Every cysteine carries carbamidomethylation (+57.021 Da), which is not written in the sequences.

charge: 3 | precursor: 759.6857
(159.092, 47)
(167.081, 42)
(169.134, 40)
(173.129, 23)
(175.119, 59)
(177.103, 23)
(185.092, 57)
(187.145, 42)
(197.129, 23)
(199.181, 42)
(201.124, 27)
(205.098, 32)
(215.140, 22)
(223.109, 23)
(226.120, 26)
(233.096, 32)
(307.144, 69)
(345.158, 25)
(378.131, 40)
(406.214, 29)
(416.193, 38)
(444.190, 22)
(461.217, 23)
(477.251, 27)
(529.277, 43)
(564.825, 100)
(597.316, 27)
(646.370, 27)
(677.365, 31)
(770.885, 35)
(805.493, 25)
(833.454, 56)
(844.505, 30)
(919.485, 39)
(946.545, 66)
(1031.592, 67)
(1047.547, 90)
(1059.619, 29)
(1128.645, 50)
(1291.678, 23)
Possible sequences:
- EMFDDVSYDKGACILNMLR (0.90)
PTMs: only the fixed ones
Molecular formula: C97H153N25O32S3
Error: +3.4 ppm
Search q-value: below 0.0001
Protein match: Endoplasmic reticulum aminopeptidase 1 (ERAP1, Q9NZ08)
Location: 431-449
Protein's organism: Homo sapiens
Measured neutral mass: 2276.035 Da
Fragment ions: y1 = 175.119; a2 = 233.096; y5 = 646.370; y13^2+ = 770.885; y7 = 919.485; y9 = 1047.547

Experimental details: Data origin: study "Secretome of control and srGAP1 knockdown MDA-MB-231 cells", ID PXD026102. Sampled organism(s): Homo sapiens. Recorded for this sample: strain: MDA-MB-231; material: conditioned medium (secretome); health: breast cancer; time: 48 h conditioning. Proteolysis was carried out with trypsin. Acquisition was done on Q Exactive HF.